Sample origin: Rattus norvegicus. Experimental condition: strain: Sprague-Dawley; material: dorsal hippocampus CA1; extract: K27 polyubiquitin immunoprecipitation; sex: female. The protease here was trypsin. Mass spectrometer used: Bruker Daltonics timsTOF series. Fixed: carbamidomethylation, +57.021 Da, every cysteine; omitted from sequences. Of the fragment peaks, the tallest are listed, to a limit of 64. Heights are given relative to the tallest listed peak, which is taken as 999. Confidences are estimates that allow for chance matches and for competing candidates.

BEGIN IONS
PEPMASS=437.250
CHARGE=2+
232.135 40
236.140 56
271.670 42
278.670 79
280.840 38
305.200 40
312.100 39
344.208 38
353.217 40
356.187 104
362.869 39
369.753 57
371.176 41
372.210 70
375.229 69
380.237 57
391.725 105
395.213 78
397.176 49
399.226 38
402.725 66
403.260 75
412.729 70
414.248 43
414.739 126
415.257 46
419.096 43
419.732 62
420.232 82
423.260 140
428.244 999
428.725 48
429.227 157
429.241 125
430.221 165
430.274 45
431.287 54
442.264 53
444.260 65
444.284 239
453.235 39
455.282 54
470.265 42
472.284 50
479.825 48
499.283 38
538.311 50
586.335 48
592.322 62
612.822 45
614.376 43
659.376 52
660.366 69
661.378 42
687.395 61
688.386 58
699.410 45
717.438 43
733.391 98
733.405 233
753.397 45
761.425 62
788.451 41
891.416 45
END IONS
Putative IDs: no confident match